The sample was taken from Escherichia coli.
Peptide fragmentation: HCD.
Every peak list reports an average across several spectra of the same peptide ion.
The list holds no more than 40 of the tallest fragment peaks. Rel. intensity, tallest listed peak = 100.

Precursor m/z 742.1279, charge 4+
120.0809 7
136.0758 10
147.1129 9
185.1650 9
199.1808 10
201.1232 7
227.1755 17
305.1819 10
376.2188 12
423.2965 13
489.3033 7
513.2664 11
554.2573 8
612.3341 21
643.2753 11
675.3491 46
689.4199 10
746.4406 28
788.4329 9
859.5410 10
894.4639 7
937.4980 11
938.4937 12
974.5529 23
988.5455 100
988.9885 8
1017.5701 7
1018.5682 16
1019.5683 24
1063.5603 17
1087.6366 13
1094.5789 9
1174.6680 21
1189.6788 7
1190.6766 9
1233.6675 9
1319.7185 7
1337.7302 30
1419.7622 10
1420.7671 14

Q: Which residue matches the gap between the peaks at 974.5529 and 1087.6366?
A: The spacing of 113.0837 matches leucine or isoleucine (L/I), whose residue mass is 113.0841.

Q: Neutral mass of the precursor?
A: Mass (neutral) 2964.482 Da, computed as (m/z − 1.00728) × 4.

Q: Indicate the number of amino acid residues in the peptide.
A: 28 residues in total.

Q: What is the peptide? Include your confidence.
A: IVQGDVPEVMADC[Carbamidomethyl]TIYSLDIGSLLAGTK (confidence 0.99)

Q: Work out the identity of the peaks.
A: {"147.1129": "y1", "305.1819": "y3", "376.2188": "y4", "489.3033": "y5", "689.4199": "y7", "746.4406": "y8", "974.5529": "y10", "1087.6366": "y11", "1174.6680": "y12", "1337.7302": "y13", "513.2664": "b5", "612.3341": "b6", "937.4980": "b9", "1319.7185": "y13-H2O", "185.1650": "a2", "643.2753": "internal PEVMAD", "136.0758": "imm(Y)", "938.4937": "b9 13C"}

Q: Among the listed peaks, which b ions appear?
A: b5, b6 and b9.

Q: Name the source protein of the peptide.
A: ATP-dependent Clp protease ATP-binding subunit ClpA (clpA, P0ABH9), residues 231 to 258.